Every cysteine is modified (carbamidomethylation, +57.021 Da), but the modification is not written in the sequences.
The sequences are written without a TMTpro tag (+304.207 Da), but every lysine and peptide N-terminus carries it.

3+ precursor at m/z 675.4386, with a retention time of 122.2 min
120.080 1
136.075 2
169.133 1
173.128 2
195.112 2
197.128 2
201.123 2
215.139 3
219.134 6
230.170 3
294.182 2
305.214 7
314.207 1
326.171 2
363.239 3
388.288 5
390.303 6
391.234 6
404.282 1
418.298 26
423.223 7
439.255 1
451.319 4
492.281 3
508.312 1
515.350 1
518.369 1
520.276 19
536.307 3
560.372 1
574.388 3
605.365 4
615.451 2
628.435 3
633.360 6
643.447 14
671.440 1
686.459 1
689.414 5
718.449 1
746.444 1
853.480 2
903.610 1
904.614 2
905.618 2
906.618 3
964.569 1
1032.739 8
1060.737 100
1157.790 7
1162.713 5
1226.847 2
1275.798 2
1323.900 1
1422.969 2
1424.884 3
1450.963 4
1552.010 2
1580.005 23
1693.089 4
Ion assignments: 1060.737 b4; 418.298 b1; 1580.005 b9; 520.276 internal-PPPVE; 643.447 internal-PLK; 1032.739 a4; 1157.790 b5; 423.223 internal-PPVE; 305.214 intact tag; 390.303 a1; 633.360 internal-PPPVEL; 219.134 y2; 391.234 internal-PPPV; 1450.963 b8; 1693.089 b10; 628.435 b3; 536.307 internal-PPVEL; 215.139 internal-LT; 1552.010 a9; 326.171 internal-PVE; 294.182 internal-PPV; 1422.969 a8; 197.128 internal-PV; 195.112 internal-PP; 201.123 y2-H2O; 515.350 b2; 964.569 y9; 314.207 y3-H2O; 439.255 internal-PVEL; 169.133 internal-PV-CO
Peptide call: IPLKPPPVELLTV
Match confidence: firm, 99%
Runners-up: none
Theoretical neutral mass: 2023.2942 Da; Precursor error: -0.1 ppm; Explained intensity: 80%; Bond coverage: 9 of 12; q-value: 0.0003; From protein: Nucleoporin NUP42 (Nup42, Q8CIC2); Residues: 408-420; Stretches of unproven order: P6-V8, T12-V13

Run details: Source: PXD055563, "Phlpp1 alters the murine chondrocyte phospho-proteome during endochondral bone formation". Sampled organism(s): Mus musculus. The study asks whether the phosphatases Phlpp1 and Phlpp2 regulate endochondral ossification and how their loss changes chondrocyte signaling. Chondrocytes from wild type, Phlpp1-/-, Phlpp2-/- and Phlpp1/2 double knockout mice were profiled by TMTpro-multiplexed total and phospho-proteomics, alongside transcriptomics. Proteolytic enzyme: trypsin. The instrument used was Orbitrap Fusion Lumos.